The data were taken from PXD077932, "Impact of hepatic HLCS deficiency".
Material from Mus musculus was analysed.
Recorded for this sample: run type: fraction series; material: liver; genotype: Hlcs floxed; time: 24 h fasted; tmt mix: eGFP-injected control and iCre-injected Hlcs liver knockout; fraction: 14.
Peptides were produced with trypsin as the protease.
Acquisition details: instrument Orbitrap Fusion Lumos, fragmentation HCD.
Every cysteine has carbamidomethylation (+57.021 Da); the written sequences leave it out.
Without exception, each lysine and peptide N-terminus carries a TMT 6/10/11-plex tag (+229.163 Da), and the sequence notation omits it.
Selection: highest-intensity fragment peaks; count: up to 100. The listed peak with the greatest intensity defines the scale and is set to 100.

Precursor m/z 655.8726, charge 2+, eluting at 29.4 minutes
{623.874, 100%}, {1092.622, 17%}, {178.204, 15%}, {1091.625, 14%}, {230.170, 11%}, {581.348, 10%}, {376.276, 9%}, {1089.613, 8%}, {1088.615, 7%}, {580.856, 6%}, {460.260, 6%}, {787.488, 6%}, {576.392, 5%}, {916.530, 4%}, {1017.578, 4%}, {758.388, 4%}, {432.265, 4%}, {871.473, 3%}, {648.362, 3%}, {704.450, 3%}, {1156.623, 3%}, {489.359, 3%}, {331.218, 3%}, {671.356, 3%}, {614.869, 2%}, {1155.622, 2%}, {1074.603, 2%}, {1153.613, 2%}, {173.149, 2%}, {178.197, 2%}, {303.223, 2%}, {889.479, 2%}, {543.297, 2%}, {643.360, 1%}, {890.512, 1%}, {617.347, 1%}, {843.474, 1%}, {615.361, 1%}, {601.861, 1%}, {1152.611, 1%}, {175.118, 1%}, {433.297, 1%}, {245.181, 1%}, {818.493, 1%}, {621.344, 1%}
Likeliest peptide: TEM(ox)QSLK, 90%
Monoisotopic mass: 1309.7317 Da | Matched intensity: 58% | Cleavages seen: 6 of 6 | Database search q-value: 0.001 | Protein match: C-type lectin domain family 4 member F (Clec4f, A0A0R4IZZ5) | Position in protein: 362-368 | Order taken from the database: none
Interpreted peaks:
230.170	tag ion
303.223	a1
331.218	b1
376.276	y1
432.265	a2
460.260	b2
489.359	y2
543.297	b3-64
576.392	y3
623.874	parent-64(2+)
671.356	b4-64
704.450	y4
758.388	b5-64
787.488	y5-64
871.473	b6-64
916.530	y6-64